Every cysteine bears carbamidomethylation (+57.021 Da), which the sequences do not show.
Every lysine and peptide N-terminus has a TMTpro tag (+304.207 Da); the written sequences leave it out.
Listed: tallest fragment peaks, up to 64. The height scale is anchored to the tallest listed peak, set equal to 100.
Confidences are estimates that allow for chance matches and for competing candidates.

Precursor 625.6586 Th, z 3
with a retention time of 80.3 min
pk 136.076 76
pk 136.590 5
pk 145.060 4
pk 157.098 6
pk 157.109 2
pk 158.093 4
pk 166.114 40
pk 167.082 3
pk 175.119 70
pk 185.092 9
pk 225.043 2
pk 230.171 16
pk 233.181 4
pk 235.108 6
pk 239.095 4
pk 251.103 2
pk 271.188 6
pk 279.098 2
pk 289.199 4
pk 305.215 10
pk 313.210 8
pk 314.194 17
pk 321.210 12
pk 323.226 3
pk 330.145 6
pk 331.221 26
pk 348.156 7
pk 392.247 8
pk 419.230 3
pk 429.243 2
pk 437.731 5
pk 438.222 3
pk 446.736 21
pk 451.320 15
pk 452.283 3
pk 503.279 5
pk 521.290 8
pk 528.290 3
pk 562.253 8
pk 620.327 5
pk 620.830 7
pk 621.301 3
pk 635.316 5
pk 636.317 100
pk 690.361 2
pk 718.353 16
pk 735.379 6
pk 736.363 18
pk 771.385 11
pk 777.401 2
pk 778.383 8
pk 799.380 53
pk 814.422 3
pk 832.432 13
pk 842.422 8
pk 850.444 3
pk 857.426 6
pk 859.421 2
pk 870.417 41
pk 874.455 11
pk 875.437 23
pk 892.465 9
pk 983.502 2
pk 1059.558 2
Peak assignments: 175.119 -> y1+, 331.221 -> y2+, 166.114 -> y2++, 892.465 -> y7+, 446.736 -> y7++, 503.279 -> y8++, 620.327 -> y10++, 392.247 -> b1+, 521.290 -> b2+, 636.317 -> b3+, 799.380 -> b4+, 870.417 -> b5+, 983.502 -> b6+, 157.109 -> y1-H2O+, 158.093 -> y1-NH3+, 313.210 -> y2-H2O+, 314.194 -> y2-NH3+, 528.290 -> y4-NH3+, 777.401 -> y6-H2O+, 778.383 -> y6-NH3+, 874.455 -> y7-H2O+, 875.437 -> y7-NH3+, 437.731 -> y7-H2O++, 438.222 -> y7-NH3++, 1059.558 -> y9-NH3+, 842.422 -> b12-NH3++, 771.385 -> a4+, 157.098 -> int PS-CO, 167.082 -> int PS-H2O, 185.092 -> int PS, 235.108 -> int YA, 251.103 -> int SY, 279.098 -> int DY, 330.145 -> int PSY-H2O, 348.156 -> int PSY, 562.253 -> int PSYVD, 718.353 -> int PSYVDR, 136.076 -> immonium Y, 305.215 -> cleaved tag, 620.830 -> y10++ isotope
Top hit: SEDYALPSYVDRR
Reliability: confident
Elemental formula: C76[13C]7H128N20[15N]2O27
Matched intensity: 82%
Backbone bonds with an ion: 8 of 12
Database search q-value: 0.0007
From protein: Cytochrome c oxidase subunit 4 isoform 1, mitochondrial (Cox4i1, P10888)
Protein positions: 30-42
Precursor neutral mass: 1873.954 Da

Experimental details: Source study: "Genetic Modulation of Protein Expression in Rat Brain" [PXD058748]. Taxonomy: Rattus norvegicus. Recorded for this sample: material: whole brain. Digestion protease: trypsin. Fragmentation was carried out by HCD, with Orbitrap Fusion as the instrument.